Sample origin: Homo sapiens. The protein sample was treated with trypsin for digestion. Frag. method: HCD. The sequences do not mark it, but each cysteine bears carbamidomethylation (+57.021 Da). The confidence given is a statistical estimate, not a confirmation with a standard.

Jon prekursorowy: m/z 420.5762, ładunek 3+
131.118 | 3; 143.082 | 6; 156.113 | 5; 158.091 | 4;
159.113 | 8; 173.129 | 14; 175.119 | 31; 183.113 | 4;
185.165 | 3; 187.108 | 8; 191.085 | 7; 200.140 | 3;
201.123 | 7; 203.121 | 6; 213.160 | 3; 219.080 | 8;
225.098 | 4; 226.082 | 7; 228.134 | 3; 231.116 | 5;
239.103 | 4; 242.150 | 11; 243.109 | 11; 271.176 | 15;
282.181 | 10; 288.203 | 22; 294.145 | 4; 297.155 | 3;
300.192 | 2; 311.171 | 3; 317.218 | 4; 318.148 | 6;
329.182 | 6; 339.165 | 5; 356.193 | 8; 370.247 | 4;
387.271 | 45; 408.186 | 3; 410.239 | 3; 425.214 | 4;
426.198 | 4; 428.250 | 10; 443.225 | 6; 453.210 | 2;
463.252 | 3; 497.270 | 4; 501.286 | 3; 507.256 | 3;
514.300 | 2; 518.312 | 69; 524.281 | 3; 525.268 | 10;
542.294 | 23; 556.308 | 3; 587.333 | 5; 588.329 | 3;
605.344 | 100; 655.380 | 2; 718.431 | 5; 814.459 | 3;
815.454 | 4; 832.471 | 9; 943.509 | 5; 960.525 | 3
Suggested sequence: VSLQNLSMVLR (99%)
Calculated mass: 1258.7067 Da | Matched intensity: 87% | Protein match: Tetratricopeptide repeat protein 5 (TTC5, Q8N0Z6) | Organism: Homo sapiens | Precursor neutral mass: 1258.707 Da | Residues the ladder does not order: V1-S2
Identified fragments: 158.091 = y1-NH3, 159.113 = a2, 173.129 = internal SL-CO, 175.119 = y1, 183.113 = internal SL-H2O, 185.165 = internal VL-CO, 187.108 = b2, 191.085 = internal SM-CO, 200.140 = internal NL-CO, 201.123 = internal SL, 203.121 = internal MV-CO, 213.160 = internal VL, 219.080 = internal SM, 228.134 = internal NL, 231.116 = internal MV, 242.150 = internal LQ, 243.109 = internal QN, 271.176 = y2-NH3, 282.181 = b3-H2O, 288.203 = y2, 300.192 = b3, 311.171 = internal SLQ-H2O, 318.148 = internal SMV, 329.182 = internal SLQ, 356.193 = internal LQN, 370.247 = y3-NH3, 387.271 = y3, 410.239 = b4-H2O, 428.250 = b4, 443.225 = internal SLQN, 501.286 = y4-NH3, 514.300 = a5, 518.312 = y4, 524.281 = b5-H2O, 525.268 = b5-NH3, 542.294 = b5, 587.333 = y5-H2O, 605.344 = y5, 655.380 = b6, 718.431 = y6, 814.459 = y7-H2O, 832.471 = y7, 943.509 = y8-NH3, 960.525 = y8